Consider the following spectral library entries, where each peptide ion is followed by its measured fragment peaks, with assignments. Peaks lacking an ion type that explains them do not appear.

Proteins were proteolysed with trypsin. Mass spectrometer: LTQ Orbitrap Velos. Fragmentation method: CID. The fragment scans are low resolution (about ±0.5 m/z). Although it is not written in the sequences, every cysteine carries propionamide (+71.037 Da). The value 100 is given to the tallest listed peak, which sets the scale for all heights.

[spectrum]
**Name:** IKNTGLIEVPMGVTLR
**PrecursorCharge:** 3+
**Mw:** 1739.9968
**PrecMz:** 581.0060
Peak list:
387.31; 89 (y7^2+)
389.24; 5 (y3)
435.38; 10 (b8^2+)
436.93; 13 (y8^2+)
475.99; 26 (b9-H2O^2+)
484.90; 25 (b9^2+)
488.40; 3 (y4)
514.36; 3 (b5)
528.38; 2 (y5-NH3)
533.35; 3 (b10^2+)
545.24; 22 (y5)
546.33; 6 (y5 13C)
557.99; 6 (y10^2+)
599.02; 3 (b11^2+)
627.48; 10 (b6 or b12^2+)
676.43; 14 (y6)
677.44; 3 (y6 13C)
727.45; 4 (b14^2+)
740.54; 5 (b7)
741.52; 2 (b7 13C)
773.48; 100 (y7)
774.45; 29 (y7 13C)
855.53; 12 (y8-NH3)
856.53; 4 (y8-NH3 13C)
869.55; 16 (b8)
870.56; 5 (b8 13C)
872.56; 6 (y8)
968.59; 35 (b9)
969.61; 13 (b9 13C)
1001.57; 3 (y9)
Assignment confidence: very high

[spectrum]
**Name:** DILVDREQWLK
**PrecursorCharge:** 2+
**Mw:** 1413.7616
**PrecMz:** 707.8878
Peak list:
342.18; 8 (b3)
430.41; 8 (y6^2+)
446.36; 9 (y3)
537.45; 8 (y8^2+)
557.46; 7 (y4-NH3)
578.49; 15 (b9^2+)
594.08; 34 (y9^2+)
650.68; 100 (y10^2+)
841.56; 22 (b7)
842.60; 9 (b7 13C)
859.58; 32 (y6)
860.65; 19 (y6 13C)
969.49; 52 (b8)
970.60; 17 (b8 13C)
974.68; 16 (y7)
975.65; 11 (y7 13C)
1073.65; 11 (y8)
1074.72; 8 (y8 13C)
1155.61; 40 (b9)
1156.65; 21 (b9 13C)
1268.73; 40 (b10)
1269.75; 29 (b10 13C)
Assignment confidence: very high

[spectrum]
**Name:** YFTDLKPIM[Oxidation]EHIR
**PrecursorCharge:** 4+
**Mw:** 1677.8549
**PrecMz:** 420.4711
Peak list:
175.08; 2 (y1)
283.11; 13 (a2)
311.13; 9 (b2)
385.06; 100 (b6^2+ or y9^3+)
456.68; 92 (y7^2+)
457.34; 42 (y11^3+)
506.19; 61 (y12^3+)
509.26; 4 (b4-H2O)
510.18; 1 (b4-H2O 13C)
527.22; 14 (b4)
528.26; 4 (b4 13C)
576.99; 3 (y9^2+)
634.56; 5 (y10^2+)
Assignment confidence: very high